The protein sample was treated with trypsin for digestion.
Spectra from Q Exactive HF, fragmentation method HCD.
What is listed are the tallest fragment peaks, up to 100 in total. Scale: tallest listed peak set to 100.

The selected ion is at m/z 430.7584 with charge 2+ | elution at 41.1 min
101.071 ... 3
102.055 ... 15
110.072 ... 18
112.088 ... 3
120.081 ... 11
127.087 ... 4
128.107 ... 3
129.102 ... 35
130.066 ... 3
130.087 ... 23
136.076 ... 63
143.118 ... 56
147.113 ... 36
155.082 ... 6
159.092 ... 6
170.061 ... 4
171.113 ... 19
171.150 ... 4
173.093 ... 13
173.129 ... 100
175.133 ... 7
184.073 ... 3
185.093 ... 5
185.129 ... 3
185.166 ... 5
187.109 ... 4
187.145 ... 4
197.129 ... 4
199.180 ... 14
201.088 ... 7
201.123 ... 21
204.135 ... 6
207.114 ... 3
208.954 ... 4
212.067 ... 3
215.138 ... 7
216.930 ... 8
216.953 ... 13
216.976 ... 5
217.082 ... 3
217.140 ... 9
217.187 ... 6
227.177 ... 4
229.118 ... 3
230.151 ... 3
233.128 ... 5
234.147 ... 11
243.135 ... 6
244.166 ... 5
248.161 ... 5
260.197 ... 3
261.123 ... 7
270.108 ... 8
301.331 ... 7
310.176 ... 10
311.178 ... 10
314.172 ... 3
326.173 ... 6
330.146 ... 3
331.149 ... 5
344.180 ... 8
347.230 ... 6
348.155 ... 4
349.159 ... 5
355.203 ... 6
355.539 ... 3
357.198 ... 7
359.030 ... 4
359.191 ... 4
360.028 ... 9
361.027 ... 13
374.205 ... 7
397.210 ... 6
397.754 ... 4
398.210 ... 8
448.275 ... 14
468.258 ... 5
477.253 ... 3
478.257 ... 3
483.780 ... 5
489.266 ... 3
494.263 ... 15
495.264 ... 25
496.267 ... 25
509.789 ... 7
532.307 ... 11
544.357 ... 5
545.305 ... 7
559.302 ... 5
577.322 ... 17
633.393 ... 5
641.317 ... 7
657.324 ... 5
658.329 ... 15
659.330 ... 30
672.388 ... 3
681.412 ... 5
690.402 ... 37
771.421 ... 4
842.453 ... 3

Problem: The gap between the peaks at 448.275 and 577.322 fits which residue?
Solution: The difference is 129.047, which corresponds to glutamate (E), residue mass 129.043.

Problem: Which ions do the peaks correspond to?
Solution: 147.113 (y1 +K), 234.147 (y2 +S), 347.230 (y3 +L), 448.275 (y4 +T), 577.322 (y5 +E), 690.402 (y6 +I), 171.113 (b2 +AV), 129.102 (y1-18), 130.087 (y1-17), 559.302 (y5-18), 672.388 (y6-18), 143.118 (a2), 326.173 (int IET-18), 344.180 (int IET), 102.055 (Imm-E)

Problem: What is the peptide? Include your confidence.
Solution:
1. AVIETLSK [99%]

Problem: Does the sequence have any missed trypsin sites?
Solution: Zero.